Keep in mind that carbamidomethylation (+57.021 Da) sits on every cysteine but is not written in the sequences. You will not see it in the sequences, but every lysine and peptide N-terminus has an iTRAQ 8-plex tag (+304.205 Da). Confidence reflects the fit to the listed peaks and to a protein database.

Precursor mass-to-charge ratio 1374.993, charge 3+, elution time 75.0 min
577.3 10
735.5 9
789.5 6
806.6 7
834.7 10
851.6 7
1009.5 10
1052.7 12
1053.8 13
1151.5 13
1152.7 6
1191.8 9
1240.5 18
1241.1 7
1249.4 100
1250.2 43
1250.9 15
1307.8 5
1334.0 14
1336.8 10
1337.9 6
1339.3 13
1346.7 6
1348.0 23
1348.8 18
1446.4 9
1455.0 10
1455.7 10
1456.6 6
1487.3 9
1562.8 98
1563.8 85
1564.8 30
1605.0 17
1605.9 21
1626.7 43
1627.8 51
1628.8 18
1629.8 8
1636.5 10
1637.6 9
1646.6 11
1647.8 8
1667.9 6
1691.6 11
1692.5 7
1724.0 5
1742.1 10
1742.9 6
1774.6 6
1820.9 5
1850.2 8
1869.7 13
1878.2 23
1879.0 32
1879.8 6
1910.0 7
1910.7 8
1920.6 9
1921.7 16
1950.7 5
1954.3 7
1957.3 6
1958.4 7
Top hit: GTNTGVW[Dioxidation]VGVSGSEASEALSRDPETLLGYSM[Oxidation]VGCQR 30%; else GTNTGVW[Dioxidation]VGVSGSEASEALSRDP[Oxidation]ETLLGYSMVGCQR 5%; else none of these 65%
Positional isomers that this scan does not fully resolve.
Measured neutral mass: 4121.957 Da
Annotation (best match):
577.3 10 b3
735.5 9 b5
789.5 6 ?
806.6 7 ?
834.7 10 b6 or b14++
851.6 7 ?
1009.5 10 ?
1052.7 12 b7
1053.8 13 ?
1151.5 13 b8
1152.7 6 b8 M+1
1191.8 9 b21++
1240.5 18 b22-H2O++ or b22-NH3++
1241.1 7 ?
1249.4 100 b22++
1250.2 43 ?
1250.9 15 ?
1307.8 5 b10
1334.0 14 ?
1336.8 10 y24++
1337.9 6 ?
1339.3 13 ?
1346.7 6 ?
1348.0 23 ?
1348.8 18 ?
1446.4 9 ?
1455.0 10 ?
1455.7 10 ?
1456.6 6 ?
1487.3 9 ?
1562.8 98 ?
1563.8 85 ?
1564.8 30 ?
1605.0 17 ?
1605.9 21 ?
1626.7 43 y14
1627.8 51 ?
1628.8 18 ?
1629.8 8 ?
1636.5 10 ?
1637.6 9 ?
1646.6 11 ?
1647.8 8 ?
1667.9 6 b14
1691.6 11 ?
1692.5 7 ?
1724.0 5 ?
1742.1 10 ?
1742.9 6 ?
1774.6 6 ?
1820.9 5 ?
1850.2 8 ?
1869.7 13 ?
1878.2 23 ?
1879.0 32 ?
1879.8 6 ?
1910.0 7 ?
1910.7 8 ?
1920.6 9 ?
1921.7 16 ?
1950.7 5 ?
1954.3 7 ?
1957.3 6 ?
1958.4 7 ?

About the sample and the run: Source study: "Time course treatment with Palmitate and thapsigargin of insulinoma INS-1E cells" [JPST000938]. Sample from Rattus rattus. Proteolytic enzyme: trypsin. Fragmentation by CID; spectra measured on LTQ Orbitrap Velos. Low-resolution MS/MS; allow 0.5 m/z on fragment masses.